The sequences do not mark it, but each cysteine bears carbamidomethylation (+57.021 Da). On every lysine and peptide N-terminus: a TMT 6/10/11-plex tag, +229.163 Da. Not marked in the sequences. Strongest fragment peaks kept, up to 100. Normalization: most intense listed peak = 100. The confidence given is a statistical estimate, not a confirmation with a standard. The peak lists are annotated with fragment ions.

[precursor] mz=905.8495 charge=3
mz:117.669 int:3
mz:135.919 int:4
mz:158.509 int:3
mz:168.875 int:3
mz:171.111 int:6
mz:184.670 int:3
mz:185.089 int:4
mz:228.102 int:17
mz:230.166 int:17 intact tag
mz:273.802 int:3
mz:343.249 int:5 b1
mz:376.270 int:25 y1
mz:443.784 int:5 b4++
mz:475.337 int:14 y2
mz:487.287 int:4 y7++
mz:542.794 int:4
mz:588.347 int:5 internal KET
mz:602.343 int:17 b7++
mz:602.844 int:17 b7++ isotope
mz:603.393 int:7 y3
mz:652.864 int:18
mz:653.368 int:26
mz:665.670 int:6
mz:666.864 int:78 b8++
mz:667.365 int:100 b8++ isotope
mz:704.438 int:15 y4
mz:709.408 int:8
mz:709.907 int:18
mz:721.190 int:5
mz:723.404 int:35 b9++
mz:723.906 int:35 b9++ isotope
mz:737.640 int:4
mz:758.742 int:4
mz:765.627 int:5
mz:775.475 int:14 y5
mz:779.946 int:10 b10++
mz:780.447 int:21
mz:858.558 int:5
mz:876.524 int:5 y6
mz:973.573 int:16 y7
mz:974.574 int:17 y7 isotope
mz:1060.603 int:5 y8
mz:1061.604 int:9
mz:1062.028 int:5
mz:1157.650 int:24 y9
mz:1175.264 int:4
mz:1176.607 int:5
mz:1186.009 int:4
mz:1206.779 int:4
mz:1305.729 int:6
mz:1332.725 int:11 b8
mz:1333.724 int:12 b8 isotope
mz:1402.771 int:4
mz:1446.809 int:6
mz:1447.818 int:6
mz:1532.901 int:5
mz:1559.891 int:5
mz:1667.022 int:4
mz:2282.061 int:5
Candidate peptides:
  LGKETSEELLPSPTATQVK (0.99)
PTMs: only the fixed ones | Error: -15.0 ppm | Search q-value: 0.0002 | From protein: NADH dehydrogenase [ubiquinone] 1 alpha subcomplex assembly factor 2 (Ndufaf2, Q59J78) | Precursor neutral mass: 2714.527 Da | Residues whose order the peaks leave open: G2-E4, T5-E7

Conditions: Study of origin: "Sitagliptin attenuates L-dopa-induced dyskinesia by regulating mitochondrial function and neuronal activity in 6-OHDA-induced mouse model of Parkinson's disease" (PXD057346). This one is from Mus musculus. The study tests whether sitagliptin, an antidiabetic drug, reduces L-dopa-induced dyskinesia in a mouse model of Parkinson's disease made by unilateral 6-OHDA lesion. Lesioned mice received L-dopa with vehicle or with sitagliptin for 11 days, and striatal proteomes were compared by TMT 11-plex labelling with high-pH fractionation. Digestion enzyme: trypsin. Run on Orbitrap Exploris 240, fragmented with HCD.